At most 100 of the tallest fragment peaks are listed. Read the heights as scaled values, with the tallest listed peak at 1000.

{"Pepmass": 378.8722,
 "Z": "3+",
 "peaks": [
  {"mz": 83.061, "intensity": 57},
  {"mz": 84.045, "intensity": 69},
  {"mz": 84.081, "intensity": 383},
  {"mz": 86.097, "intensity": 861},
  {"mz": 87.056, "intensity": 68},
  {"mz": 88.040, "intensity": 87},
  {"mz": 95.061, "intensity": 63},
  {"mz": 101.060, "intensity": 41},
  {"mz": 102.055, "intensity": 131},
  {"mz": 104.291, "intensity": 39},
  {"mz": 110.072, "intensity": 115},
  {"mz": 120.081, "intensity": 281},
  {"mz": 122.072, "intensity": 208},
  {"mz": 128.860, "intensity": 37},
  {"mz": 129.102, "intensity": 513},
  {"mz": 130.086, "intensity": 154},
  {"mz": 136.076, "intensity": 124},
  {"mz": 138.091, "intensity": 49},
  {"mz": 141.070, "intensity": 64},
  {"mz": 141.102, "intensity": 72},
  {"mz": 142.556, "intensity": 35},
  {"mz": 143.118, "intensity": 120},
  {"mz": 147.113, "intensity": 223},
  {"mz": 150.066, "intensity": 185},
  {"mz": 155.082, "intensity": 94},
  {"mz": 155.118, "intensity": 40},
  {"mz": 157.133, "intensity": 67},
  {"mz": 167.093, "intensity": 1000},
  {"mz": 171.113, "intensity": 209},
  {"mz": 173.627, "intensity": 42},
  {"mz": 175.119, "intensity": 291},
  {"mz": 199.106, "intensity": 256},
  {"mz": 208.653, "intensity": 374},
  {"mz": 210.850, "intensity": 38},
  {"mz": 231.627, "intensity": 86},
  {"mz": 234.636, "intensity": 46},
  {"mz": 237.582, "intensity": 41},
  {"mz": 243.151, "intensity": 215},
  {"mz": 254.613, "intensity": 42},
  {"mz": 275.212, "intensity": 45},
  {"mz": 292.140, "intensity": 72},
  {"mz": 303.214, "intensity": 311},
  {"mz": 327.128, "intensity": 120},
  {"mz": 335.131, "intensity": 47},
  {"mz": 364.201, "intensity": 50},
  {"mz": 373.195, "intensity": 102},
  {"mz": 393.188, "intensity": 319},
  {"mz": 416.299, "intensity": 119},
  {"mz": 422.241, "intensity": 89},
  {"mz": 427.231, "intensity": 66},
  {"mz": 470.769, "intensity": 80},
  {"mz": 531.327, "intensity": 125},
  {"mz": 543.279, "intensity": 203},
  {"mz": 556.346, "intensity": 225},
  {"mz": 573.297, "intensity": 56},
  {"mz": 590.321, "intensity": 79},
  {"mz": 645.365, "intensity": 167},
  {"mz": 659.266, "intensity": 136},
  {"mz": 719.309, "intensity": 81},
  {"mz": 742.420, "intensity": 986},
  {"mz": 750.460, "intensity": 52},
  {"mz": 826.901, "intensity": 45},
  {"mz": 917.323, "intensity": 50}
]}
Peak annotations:
* 175.119 = y1 +R
* 303.214 = y2 +K
* 416.299 = y3 +I
* 208.653 = y3^2
* 531.327 = y4 +D
* 645.365 = y5 +N
* 742.420 = y6 +P
* 422.241 = y7^2 +T
* 470.769 = y8^2 +P
* 292.140 = b2 +H[Carbamidomethyl]P
* 393.188 = b3 +T
* 719.309 = b6 +PND
* 167.093 = a1
* 373.195 = p-NH3^3
* 171.113 = internal PT-CO
* 199.106 = internal PT
* 327.128 = internal PND
* 84.081 = K-NH3 immonium
* 86.097 = L/I immonium
* 87.056 = N immonium
* 88.040 = D immonium
* 110.072 = H immonium
Putative peptide: H[Carbamidomethyl]PTPNDIKR - 60% or [Carbamidomethyl]-HPTPNDIKR - 30%
Localization is not certain.
Precursor neutral mass: 1133.595 Da

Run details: Sample species: Flavobacterium johnsoniae. Conditions of this sample: strain: CJ1827 (streptomycin-resistant derivative of ATCC 17061); material: cell lysate; medium: Casitone Yeast Extract (CYE); extract: anti-GFP co-immunoprecipitation after DSSO cross-linking. Proteolytic enzyme: trypsin. Source instrument: Q Exactive Plus. Multiply charged fragments may be listed at their singly charged m/z, since the data were charge-deconvoluted.